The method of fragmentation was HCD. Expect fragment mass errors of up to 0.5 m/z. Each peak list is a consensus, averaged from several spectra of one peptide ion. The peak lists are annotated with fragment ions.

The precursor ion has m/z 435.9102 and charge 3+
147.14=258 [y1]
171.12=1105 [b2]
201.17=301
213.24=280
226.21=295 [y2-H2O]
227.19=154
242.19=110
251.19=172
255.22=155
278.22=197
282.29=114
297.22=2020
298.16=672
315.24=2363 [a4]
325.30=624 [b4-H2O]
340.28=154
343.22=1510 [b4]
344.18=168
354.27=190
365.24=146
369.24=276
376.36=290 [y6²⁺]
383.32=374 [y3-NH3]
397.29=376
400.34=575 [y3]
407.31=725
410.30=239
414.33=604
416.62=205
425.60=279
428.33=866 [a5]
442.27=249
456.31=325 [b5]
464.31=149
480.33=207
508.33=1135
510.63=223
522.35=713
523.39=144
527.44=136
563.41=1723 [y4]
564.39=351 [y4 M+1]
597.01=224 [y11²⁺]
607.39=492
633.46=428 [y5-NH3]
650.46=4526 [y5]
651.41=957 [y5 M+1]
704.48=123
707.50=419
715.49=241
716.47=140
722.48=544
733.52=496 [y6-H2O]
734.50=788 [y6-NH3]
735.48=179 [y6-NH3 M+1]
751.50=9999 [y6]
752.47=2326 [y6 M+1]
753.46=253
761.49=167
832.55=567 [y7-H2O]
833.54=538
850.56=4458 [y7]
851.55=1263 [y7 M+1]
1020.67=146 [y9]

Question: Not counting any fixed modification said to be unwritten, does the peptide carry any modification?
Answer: None to report.

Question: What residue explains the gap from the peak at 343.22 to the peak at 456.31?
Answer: Subtraction gives 113.09, which matches the residue mass of leucine or isoleucine (L/I) (113.08).

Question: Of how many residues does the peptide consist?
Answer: Residues: 12.

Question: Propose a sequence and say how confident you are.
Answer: LGDGLVTSYRPK
Match probability: 99%

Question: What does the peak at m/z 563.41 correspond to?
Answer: m/z 563.41, ion y4, the last 4 residues (YRPK), charge 1+.